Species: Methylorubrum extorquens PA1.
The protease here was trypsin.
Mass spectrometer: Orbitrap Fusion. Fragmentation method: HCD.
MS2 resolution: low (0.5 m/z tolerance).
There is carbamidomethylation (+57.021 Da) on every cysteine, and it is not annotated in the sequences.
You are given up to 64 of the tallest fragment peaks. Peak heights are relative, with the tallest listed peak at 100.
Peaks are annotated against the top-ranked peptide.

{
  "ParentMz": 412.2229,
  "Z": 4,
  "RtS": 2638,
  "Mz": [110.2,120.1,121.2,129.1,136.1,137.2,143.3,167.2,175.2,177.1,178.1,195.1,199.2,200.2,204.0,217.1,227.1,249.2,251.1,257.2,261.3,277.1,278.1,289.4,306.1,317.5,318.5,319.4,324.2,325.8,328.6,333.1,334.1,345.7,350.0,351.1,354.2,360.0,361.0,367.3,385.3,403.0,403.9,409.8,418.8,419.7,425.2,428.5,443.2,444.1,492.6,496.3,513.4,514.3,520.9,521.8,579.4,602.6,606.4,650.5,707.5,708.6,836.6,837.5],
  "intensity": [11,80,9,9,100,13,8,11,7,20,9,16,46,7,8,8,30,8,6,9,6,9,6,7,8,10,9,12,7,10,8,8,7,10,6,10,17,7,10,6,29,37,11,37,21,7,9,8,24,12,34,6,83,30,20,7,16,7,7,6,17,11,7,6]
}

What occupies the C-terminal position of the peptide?
That is lysine (K).

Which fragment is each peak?
y4 513.4 | y4++ 257.2 | y5 +H 650.5 | y5++ 325.8 | y6 +G 707.5 | y6++ 354.2 | y7 +E 836.6 | y7++ 418.8 | y8++ +F 492.6 | y9++ +G 520.9 | y10++ +Y 602.6 | b2 +LL 227.1 | b4 +TD 443.2 | b5 +Y 606.4 | y1-H2O 129.1 | y4-NH3 496.3 | y7-H2O++ 409.8 | b4-H2O 425.2 | a2 199.2 | H immonium 110.2 | F immonium 120.1 | Y immonium 136.1 | y4 M+1 514.3

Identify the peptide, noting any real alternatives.
LLTDYGFEGHPLRK
Chance of being right: 0.99

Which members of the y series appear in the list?
y4, y5, y6, y7, y8, y9 and y10.

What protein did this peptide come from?
NADH-quinone oxidoreductase subunit C (nuoC, A9W1N1), residues 152 to 165.

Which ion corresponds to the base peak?
Peak m/z 136.1 -> Y immonium: the immonium ion of tyrosine.

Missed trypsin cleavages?
missed=1; after R13.